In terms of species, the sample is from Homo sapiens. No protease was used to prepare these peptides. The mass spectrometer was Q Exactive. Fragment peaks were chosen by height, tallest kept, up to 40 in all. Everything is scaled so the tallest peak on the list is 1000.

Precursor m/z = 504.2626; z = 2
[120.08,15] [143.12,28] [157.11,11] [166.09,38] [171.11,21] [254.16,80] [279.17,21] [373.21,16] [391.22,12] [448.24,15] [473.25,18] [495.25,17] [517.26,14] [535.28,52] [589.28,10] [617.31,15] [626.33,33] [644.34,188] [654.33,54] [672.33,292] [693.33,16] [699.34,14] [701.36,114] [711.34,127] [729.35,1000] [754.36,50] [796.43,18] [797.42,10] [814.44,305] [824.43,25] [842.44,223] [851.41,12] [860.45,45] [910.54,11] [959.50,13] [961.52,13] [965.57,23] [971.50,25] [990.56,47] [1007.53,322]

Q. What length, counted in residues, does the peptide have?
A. Peptide length = 9 residues.

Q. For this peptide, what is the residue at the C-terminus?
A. F, phenylalanine.

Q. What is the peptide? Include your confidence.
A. {"RPHGSHGLF": "99%"}

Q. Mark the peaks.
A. int GL-CO (143.12), y(1)+ (166.09), int GL (171.11), b(2)+ (254.16), y(2)+ (279.17), b(3)-H2O+ (373.21), b(3)+ (391.22), b(4)+ (448.24), y(4)+ (473.25), p-H2O++ (495.25), b(5)-H2O+ (517.26), b(5)+ (535.28), y(6)+ (617.31), a(6)+ (644.34), b(6)-H2O+ (654.33), b(6)+ (672.33), a(7)+ (701.36), b(7)-H2O+ (711.34), b(7)+ (729.35), y(7)+ (754.36), a(8)+ (814.44), b(8)-H2O+ (824.43), b(8)+ (842.44)

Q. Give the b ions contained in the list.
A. b2, b3, b4, b5, b6, b7 and b8.

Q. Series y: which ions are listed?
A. y1, y2, y4, y6 and y7.